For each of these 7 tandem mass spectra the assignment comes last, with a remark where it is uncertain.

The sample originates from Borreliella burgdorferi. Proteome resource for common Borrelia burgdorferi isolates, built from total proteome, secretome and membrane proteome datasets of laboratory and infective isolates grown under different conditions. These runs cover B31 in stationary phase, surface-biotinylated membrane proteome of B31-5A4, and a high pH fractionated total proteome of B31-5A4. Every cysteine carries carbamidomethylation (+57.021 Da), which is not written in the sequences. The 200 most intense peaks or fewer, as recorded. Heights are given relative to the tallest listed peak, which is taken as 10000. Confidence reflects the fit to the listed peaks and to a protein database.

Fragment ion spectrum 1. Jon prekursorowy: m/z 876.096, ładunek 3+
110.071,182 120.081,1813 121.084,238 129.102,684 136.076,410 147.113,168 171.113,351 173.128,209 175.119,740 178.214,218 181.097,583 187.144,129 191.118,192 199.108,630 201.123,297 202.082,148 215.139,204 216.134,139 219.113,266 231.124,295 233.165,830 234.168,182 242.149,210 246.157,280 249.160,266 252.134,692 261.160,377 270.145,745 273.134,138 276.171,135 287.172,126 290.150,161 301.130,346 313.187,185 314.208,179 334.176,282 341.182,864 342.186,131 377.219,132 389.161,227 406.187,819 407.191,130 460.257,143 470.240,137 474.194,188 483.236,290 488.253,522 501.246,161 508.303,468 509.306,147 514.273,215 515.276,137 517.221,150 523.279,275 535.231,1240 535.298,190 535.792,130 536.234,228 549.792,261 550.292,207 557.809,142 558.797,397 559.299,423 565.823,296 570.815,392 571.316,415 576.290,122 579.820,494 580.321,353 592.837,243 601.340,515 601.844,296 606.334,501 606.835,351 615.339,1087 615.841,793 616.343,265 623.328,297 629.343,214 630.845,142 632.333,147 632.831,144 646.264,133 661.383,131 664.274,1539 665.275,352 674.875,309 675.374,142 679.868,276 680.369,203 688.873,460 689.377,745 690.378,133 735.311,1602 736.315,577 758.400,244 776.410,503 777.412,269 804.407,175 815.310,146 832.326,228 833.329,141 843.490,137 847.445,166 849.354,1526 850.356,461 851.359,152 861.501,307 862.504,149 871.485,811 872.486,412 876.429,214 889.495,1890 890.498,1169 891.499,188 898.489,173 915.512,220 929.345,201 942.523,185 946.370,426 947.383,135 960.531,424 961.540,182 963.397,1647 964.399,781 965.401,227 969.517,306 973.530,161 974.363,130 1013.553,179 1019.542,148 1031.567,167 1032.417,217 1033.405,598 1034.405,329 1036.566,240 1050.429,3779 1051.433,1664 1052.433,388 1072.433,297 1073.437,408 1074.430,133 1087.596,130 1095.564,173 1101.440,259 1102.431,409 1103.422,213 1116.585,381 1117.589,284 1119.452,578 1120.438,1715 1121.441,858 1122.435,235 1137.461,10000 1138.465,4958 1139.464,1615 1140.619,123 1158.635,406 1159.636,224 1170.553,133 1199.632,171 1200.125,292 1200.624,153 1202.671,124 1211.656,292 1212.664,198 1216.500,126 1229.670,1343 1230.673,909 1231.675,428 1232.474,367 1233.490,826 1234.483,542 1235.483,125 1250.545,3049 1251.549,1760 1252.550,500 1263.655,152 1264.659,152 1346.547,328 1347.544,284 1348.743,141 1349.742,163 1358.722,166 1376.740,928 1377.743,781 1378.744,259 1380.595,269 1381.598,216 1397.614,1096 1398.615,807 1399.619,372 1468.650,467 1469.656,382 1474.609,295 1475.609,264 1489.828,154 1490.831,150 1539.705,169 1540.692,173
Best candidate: IFKHYSIPTAAFISSNNAEECAR
Estimated confidence: confident
Monoisotopic mass: 2625.2646 Da
Bonds covered: 18 of 22
Observed mass: 2625.266 Da
Peak assignments: 110.071 = imm H | 120.081 = imm F | 121.084 = imm F isotope | 136.076 = imm Y | 171.113 = int PT-CO | 173.128 = int SI-CO | 175.119 = y1 | 181.097 = int PT-H2O | 191.118 = int AF-CO | 199.108 = int PT | 201.123 = int SI | 202.082 = int SN | 219.113 = int AF | 233.165 = a2 | 234.168 = a2 isotope | 246.157 = y2 | 252.134 = int PTA-H2O | 261.160 = b2 | 270.145 = int PTA | 273.134 = int HY-CO | 276.171 = int FK | 290.150 = int AAF | 301.130 = int HY | 341.182 = int PTAA | 342.186 = int PTAA isotope | 389.161 = y3-NH3 | 406.187 = y3 | 407.191 = y3 isotope | 488.253 = int PTAAF | 501.246 = int HYSI | 508.303 = b4-H2O | 509.306 = b4-H2O isotope | 517.221 = y4-H2O | 535.231 = y4 | 535.298 = b9-H2O++ | 535.792 = b9-NH3++ | 536.234 = y4 isotope | 570.815 = b10-H2O++ | 571.316 = b10-H2O++ isotope | 576.290 = int FKHY | 579.820 = b10++ | 580.321 = b10++ isotope | 601.340 = int PTAAFI | 606.334 = b11-H2O++ | 606.835 = b11-H2O++ isotope | 615.339 = b11++ | 615.841 = b11++ isotope | 616.343 = b11++ 2nd isotope | 646.264 = y5-H2O | 661.383 = a5 | 664.274 = y5 | 665.275 = y5 isotope | 679.868 = b12-H2O++ | 680.369 = b12-H2O++ isotope | 688.873 = b12++ | 689.377 = b5 | 690.378 = b5 isotope | 735.311 = y6 | 736.315 = y6 isotope | 758.400 = b6-H2O | 776.410 = b6 | 777.412 = b6 isotope | 832.326 = y7-NH3 | 833.329 = y7-NH3 isotope | 849.354 = y7 | 850.356 = y7 isotope | 851.359 = y7 2nd isotope | 861.501 = a7 | 862.504 = a7 isotope | 871.485 = b7-H2O | 872.486 = b7-H2O isotope | 889.495 = b7 | 890.498 = b7 isotope | 891.499 = b7 2nd isotope | 946.370 = y8-NH3 | 947.383 = y8-NH3 isotope | 963.397 = y8 | 964.399 = y8 isotope | 965.401 = y8 2nd isotope | 969.517 = b8-NH3 | 1032.417 = y9-H2O | 1033.405 = y9-NH3 | 1034.405 = y9-NH3 isotope | 1050.429 = y9 | 1051.433 = y9 isotope | 1052.433 = y9 2nd isotope | 1087.596 = b9 | 1119.452 = y10-H2O | 1120.438 = y10-NH3 | 1121.441 = y10-NH3 isotope | 1122.435 = y10-NH3 2nd isotope | 1137.461 = y10 | 1138.465 = y10 isotope | 1139.464 = y10 2nd isotope | 1140.619 = b10-H2O | 1158.635 = b10 | 1159.636 = b10 isotope | 1211.656 = b11-H2O | 1212.664 = b11-H2O isotope | 1229.670 = b11 | 1230.673 = b11 isotope | 1231.675 = b11 2nd isotope | 1250.545 = y11 | 1251.549 = y11 isotope | 1252.550 = y11 2nd isotope | 1348.743 = a12 | 1349.742 = a12 isotope | 1358.722 = b12-H2O | 1376.740 = b12 | 1377.743 = b12 isotope | 1378.744 = b12 2nd isotope | 1380.595 = y12-NH3 | 1381.598 = y12-NH3 isotope | 1397.614 = y12 | 1398.615 = y12 isotope | 1399.619 = y12 2nd isotope | 1468.650 = y13 | 1469.656 = y13 isotope | 1489.828 = b13 | 1490.831 = b13 isotope

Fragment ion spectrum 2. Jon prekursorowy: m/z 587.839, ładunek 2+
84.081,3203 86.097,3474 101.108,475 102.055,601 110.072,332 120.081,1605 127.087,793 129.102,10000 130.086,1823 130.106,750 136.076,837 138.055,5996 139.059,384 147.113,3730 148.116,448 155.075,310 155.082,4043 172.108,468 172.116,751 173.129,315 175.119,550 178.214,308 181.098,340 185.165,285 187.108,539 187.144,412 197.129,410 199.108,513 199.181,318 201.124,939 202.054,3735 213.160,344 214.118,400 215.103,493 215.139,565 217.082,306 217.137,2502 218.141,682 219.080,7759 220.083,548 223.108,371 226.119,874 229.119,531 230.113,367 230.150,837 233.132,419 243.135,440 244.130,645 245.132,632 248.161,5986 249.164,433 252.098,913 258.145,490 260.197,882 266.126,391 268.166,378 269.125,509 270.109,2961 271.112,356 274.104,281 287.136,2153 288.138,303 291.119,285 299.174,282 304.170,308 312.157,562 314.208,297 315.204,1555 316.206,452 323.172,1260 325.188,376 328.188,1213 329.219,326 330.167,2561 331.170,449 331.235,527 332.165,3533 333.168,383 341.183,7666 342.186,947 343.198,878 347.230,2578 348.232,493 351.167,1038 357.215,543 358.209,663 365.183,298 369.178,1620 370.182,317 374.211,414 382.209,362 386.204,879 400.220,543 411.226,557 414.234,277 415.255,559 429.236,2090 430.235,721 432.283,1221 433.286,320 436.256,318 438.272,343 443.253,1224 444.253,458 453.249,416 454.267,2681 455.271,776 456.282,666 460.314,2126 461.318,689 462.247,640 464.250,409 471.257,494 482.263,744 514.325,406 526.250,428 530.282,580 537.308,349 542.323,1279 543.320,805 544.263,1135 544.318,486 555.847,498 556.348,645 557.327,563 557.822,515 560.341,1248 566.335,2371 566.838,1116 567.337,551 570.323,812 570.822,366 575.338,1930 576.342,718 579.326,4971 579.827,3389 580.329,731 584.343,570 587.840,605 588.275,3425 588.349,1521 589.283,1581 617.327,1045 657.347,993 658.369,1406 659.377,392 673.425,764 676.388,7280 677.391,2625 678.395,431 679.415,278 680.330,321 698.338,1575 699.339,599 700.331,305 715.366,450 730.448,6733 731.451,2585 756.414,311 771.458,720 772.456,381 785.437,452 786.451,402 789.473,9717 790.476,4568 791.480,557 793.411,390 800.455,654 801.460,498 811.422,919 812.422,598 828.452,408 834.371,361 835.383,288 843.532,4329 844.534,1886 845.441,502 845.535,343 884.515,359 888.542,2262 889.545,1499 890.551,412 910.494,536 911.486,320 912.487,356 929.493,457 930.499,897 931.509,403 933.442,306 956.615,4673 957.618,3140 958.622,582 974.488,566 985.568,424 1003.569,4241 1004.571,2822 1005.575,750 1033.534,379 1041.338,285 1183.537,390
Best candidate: unassigned
Observed mass: 1173.663 Da

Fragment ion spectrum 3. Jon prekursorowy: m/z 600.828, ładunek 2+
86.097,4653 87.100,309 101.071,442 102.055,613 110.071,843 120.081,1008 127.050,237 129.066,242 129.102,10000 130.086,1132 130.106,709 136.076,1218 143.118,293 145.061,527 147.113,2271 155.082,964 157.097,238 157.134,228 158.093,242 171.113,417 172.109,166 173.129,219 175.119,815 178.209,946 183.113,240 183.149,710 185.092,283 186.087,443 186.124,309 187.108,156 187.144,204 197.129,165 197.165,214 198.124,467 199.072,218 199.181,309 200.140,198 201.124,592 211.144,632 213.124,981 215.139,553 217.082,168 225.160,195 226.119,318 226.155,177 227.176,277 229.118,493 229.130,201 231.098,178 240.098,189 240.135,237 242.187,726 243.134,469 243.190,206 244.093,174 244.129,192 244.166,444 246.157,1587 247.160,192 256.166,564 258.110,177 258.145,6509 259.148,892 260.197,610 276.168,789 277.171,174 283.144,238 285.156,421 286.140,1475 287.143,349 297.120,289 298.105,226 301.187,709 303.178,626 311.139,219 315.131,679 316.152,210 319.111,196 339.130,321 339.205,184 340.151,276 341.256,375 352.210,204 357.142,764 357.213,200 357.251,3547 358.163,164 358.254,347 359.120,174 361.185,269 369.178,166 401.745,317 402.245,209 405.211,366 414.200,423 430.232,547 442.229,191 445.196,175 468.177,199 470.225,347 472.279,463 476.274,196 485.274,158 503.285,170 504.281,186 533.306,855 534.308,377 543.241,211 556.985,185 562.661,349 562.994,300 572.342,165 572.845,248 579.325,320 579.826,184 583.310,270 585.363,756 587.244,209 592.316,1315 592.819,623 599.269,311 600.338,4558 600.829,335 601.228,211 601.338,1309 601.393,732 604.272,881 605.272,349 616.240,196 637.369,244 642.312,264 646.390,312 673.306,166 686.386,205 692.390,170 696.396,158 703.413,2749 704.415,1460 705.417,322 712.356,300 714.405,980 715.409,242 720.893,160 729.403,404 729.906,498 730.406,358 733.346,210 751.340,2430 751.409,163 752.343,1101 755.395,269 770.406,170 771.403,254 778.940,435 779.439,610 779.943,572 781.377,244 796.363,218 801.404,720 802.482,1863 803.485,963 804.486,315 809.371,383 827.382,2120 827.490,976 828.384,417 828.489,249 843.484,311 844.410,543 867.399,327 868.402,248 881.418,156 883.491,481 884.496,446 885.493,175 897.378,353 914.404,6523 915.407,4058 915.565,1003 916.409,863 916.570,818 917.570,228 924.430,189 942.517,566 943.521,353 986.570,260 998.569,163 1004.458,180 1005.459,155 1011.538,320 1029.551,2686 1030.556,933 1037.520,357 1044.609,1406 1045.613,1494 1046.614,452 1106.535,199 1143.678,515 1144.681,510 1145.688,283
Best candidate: none found
Observed mass: 1199.641 Da

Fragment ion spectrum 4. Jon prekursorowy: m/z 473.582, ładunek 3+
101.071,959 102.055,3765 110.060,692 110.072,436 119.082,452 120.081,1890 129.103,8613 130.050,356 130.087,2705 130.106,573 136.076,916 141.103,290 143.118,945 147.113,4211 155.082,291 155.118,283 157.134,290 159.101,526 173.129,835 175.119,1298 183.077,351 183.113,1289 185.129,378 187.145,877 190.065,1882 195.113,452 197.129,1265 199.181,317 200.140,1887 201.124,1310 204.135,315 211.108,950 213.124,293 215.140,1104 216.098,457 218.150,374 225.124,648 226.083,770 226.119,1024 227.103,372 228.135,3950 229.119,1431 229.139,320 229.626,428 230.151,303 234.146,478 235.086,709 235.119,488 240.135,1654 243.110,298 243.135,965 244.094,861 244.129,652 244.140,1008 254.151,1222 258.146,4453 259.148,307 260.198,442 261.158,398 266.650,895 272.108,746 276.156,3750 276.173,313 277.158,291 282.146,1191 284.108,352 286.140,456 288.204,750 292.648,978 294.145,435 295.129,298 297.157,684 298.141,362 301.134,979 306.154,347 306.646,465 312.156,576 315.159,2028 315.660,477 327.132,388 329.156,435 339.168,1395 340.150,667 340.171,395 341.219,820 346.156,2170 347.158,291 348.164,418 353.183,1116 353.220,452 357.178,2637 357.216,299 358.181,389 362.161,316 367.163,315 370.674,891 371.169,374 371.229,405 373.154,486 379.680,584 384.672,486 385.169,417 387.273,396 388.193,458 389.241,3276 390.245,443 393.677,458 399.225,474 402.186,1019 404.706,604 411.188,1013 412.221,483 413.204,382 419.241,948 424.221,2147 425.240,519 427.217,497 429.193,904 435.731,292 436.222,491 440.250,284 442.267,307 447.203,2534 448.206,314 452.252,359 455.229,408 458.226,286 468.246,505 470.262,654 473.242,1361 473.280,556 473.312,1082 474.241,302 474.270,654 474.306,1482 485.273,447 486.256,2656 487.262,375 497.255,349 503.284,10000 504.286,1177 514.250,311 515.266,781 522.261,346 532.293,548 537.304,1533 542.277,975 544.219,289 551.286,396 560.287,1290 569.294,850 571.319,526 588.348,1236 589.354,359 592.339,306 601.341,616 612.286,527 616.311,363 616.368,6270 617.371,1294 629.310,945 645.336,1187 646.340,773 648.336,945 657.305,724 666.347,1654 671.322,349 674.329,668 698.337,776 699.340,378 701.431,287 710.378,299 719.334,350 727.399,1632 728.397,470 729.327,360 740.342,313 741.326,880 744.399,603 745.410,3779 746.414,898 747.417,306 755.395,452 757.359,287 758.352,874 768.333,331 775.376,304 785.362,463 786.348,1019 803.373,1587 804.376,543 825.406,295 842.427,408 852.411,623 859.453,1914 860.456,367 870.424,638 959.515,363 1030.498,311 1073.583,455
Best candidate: LSM[Oxidation]DKNPINLEK isolated at M+1
Estimated confidence: likely
Other contenders: LSM[Oxidation]DKN[Deamidated]PINLEK [unlikely]
Observed mass: 1417.724 Da (M+1 peak)
Peak assignments for the leading candidate: 102.055 = imm E | 129.103 = y1-H2O | 130.087 = y1-NH3 | 130.106 = y1-H2O isotope | 147.113 = y1 | 173.129 = a2 | 183.113 = b2-H2O | 201.124 = b2 | 258.146 = y2-H2O | 259.148 = y2-H2O isotope | 276.156 = y2 | 277.158 = y2 isotope | 339.168 = int NLE-H2O | 340.171 = int NLE-H2O isotope | 341.219 = int INL | 348.164 = b3 | 357.178 = int NLE | 357.216 = y6++ | 358.181 = int NLE isotope | 371.229 = y3-H2O | 389.241 = y3 | 390.245 = y3 isotope | 455.229 = int DKNP | 470.262 = int INLE | 485.273 = y4-H2O | 486.256 = y4-NH3 | 487.262 = y4-NH3 isotope | 503.284 = y4 | 504.286 = y4 isotope | 616.368 = y5 | 617.371 = y5 isotope

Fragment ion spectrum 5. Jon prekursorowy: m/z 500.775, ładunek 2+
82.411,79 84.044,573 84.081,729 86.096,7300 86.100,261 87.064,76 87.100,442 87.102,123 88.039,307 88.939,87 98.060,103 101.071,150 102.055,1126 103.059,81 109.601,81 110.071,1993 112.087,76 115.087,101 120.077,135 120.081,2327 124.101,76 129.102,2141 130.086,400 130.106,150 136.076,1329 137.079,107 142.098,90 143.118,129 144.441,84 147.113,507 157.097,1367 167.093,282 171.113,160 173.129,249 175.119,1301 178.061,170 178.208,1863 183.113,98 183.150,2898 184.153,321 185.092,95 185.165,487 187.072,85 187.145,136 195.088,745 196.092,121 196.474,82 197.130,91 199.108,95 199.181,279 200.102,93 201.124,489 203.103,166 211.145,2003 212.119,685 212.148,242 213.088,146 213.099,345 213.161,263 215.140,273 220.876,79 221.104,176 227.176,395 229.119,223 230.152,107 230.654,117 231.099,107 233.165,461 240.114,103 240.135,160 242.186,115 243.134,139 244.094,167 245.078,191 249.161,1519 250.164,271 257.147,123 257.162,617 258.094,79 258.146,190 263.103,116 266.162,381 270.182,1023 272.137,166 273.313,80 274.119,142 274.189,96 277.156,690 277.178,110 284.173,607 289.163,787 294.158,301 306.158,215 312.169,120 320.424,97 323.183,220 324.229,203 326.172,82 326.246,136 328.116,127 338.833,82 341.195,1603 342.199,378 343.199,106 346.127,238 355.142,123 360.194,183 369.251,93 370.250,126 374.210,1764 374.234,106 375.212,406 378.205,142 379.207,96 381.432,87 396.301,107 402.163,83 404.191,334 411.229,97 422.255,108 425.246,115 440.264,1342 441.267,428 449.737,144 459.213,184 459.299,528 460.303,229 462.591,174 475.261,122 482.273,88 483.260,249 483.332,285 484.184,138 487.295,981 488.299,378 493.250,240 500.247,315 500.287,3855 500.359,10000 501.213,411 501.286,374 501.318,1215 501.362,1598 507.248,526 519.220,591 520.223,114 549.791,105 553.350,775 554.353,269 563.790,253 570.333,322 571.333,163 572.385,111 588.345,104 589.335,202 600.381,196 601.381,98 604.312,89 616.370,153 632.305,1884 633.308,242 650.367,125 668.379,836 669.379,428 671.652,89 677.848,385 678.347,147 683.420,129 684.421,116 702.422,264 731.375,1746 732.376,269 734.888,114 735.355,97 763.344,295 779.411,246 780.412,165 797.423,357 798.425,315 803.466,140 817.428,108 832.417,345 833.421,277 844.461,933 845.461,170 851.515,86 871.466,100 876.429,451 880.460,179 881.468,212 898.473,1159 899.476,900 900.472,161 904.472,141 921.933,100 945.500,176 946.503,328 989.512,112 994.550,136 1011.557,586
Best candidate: [Acetyl]-ILVIDDNR isolated at M+1
Estimated confidence: probable
Monoisotopic mass: 998.5397 Da
Bonds covered: 7 of 7
Observed mass: 999.535 Da (M+1 peak)
Peak assignments: 86.096 = imm L/I | 87.100 = imm L/I isotope | 88.039 = imm D | 112.087 = imm R-NH3 | 175.119 = y1 | 272.137 = y2-NH3 | 289.163 = y2 | 326.246 = int LVI | 404.191 = y3 | 441.267 = int LVID | 500.287 = precursor++ | 501.213 = y4-H2O | 519.220 = y4 | 520.223 = y4 isotope | 632.305 = y5 | 633.308 = y5 isotope | 731.375 = y6 | 732.376 = y6 isotope | 844.461 = y7 | 845.461 = y7 isotope

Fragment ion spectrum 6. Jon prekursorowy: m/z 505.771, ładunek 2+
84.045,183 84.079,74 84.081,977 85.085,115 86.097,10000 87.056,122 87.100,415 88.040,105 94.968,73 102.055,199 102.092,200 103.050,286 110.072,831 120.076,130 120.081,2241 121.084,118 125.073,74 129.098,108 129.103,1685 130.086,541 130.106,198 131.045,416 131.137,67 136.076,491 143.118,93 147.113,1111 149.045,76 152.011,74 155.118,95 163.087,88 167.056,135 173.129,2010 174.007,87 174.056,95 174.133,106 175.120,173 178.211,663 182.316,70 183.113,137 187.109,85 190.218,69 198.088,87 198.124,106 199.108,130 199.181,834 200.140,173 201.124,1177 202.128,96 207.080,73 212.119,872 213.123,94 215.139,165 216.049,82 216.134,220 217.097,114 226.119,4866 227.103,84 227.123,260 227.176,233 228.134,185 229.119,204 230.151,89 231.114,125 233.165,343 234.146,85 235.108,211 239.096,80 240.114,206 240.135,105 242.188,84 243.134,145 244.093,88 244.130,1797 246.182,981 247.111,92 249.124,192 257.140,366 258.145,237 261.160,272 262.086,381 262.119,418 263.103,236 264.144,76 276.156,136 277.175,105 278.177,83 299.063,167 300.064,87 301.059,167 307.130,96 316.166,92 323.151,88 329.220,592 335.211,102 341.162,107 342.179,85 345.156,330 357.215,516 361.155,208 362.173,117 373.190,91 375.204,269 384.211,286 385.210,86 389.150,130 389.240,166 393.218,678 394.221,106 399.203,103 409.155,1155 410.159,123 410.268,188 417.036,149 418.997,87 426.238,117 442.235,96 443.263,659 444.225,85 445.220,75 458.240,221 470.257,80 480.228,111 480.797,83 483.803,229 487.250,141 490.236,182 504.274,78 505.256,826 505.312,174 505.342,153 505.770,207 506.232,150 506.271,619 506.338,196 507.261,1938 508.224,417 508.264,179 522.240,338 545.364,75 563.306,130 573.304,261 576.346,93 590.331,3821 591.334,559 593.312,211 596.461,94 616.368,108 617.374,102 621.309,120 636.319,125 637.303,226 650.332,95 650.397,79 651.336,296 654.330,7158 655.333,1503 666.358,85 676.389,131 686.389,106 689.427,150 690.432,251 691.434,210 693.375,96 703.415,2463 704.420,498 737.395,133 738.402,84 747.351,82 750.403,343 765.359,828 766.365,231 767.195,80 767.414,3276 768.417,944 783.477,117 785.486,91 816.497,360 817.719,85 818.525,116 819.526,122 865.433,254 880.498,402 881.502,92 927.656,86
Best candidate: none found
Observed mass: 1009.527 Da

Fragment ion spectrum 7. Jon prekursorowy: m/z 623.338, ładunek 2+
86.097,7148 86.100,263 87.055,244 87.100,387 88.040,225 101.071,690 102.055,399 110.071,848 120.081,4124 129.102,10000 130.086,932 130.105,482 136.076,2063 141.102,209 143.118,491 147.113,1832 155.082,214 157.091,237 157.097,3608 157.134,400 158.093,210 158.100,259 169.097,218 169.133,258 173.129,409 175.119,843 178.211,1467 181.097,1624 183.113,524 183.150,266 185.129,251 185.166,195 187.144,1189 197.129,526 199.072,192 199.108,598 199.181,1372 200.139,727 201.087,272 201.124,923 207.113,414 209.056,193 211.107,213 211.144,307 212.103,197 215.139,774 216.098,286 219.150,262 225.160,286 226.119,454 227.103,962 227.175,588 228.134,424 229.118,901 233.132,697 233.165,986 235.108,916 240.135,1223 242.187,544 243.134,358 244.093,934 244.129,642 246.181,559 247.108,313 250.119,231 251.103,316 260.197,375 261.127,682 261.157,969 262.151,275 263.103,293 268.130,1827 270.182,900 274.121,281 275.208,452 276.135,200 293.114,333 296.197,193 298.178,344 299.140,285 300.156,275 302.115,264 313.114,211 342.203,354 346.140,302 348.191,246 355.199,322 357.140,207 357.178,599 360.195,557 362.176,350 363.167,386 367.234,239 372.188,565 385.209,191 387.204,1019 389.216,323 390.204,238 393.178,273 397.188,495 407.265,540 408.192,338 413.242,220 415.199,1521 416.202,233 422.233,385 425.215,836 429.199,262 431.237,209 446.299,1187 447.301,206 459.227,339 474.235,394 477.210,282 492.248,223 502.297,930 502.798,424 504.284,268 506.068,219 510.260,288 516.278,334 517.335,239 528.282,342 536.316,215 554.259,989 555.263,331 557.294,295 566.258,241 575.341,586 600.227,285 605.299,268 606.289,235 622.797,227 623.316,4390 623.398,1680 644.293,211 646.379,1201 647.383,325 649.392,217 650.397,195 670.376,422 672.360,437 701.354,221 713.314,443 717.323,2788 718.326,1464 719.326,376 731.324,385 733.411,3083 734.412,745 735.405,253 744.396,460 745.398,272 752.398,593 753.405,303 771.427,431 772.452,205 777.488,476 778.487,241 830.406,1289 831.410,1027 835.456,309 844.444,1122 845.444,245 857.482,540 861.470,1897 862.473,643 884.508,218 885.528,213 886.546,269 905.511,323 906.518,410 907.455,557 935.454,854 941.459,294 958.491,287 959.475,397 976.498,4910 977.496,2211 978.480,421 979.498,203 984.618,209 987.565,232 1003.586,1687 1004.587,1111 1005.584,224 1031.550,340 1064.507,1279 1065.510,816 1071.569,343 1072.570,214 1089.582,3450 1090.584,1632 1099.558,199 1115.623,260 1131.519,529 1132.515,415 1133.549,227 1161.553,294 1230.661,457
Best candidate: [Acetyl]-ILDQSAESIVK isolated at M+1
Estimated confidence: probable
Monoisotopic mass: 1243.6660 Da
Bonds covered: 9 of 10
Observed mass: 1244.661 Da (M+1 peak)
Peak assignments: 86.097 = imm L/I | 87.100 = imm L/I isotope | 88.040 = imm D | 101.071 = imm Q | 102.055 = imm E | 129.102 = y1-H2O | 130.086 = y1-NH3 | 130.105 = y1-H2O isotope | 147.113 = y1 | 246.181 = y2 | 357.178 = int LDQ | 422.233 = y8-H2O++ | 431.237 = y8++ | 446.299 = y4 | 447.301 = y4 isotope | 575.341 = y5 | 646.379 = y6 | 647.383 = y6 isotope | 733.411 = y7 | 734.412 = y7 isotope | 735.405 = y7 2nd isotope | 844.444 = y8-NH3 | 845.444 = y8-NH3 isotope | 861.470 = y8 | 862.473 = y8 isotope | 958.491 = y9-H2O | 959.475 = y9-NH3 | 976.498 = y9 | 977.496 = y9 isotope | 1071.569 = y10-H2O | 1072.570 = y10-H2O isotope | 1089.582 = y10 | 1090.584 = y10 isotope